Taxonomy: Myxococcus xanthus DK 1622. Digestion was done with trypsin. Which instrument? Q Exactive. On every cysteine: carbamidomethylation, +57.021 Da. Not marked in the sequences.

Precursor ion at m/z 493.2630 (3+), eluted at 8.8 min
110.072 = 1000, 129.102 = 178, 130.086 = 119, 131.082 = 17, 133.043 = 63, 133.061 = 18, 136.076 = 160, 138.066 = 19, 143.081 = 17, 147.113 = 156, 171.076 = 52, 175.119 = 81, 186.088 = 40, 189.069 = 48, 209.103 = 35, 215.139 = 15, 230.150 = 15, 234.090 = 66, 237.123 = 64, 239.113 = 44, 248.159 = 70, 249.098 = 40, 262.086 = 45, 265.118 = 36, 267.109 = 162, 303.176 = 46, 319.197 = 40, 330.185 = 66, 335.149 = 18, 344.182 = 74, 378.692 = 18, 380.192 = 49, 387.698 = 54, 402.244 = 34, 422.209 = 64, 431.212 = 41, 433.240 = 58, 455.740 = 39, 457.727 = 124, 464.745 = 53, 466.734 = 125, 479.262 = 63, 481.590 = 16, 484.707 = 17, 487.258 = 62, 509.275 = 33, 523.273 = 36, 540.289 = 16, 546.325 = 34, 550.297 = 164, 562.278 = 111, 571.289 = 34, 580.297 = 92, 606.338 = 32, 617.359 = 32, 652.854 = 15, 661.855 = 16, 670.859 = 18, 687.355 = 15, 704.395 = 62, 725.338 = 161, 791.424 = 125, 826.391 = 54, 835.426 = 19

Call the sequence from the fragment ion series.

The precursor sits at m/z 493.2630 with charge 3+, so the neutral mass is 1476.767 Da.

Here is the y series, read from the C-terminus and starting from water plus a proton (19.018):
y1 147.113: +128.095 = K
y2 248.159: +101.046 = T
y3 319.197: +71.038 = A
y4 433.240: +114.043 = N
y5 546.325: +113.085 = L/I
y6 617.359: +71.034 = A
y7 704.395: +87.036 = S
y8 791.424: +87.029 = S
From: last y ion; to: whole peptide (MH+); difference: 686.35 = unidentified residues

The b series is read from the N-terminus and starts from a proton (1.007):
b2 267.109: +266.102 = possibly E + H
b3 380.192: +113.083 = L/I
b4 479.262: +99.070 = V
b5 550.297: +71.035 = A
b6 687.355: +137.058 = H

Partial sequence: {266.102}LVAHSSALNATK. Each L may be isoleucine.

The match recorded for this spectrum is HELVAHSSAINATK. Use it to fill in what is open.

- HE: calculated 266.102, observed 266.102
The peptide's calculated mass is 1476.768 Da.

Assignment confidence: almost certain, 99%
Labelled peaks: y1 147.113, y2 248.159, y3 319.197, y4 433.240, y5 546.325, y6 617.359, y7 704.395, y8 791.424, y9++ 464.745, y12++ 606.338, y13++ 670.859, b2 267.109, b3 380.192, b4 479.262, b5 550.297, b6 687.355, b6++ 344.182, b7++ 387.698, b8++ 431.212, b9++ 466.734, b10++ 523.273, b11++ 580.297, y1-H2O 129.102, y1-NH3 130.086, y2-H2O 230.150, y9-H2O++ 455.740, y13-H2O++ 661.855, b2-H2O 249.098, b7-H2O++ 378.692, b8-H2O++ 422.209, b9-H2O++ 457.727, b11-H2O++ 571.289, a2 239.113, precursor-H2O+++ 487.258, NA internal 186.088, AH internal 209.103, immonium H 110.072
Probable second peptide in the scan: CTYCVQR (2+), giving y1 175.119, b2 262.086, y2 303.176, y3 402.244, y4 562.278, y5 725.338, y6 826.391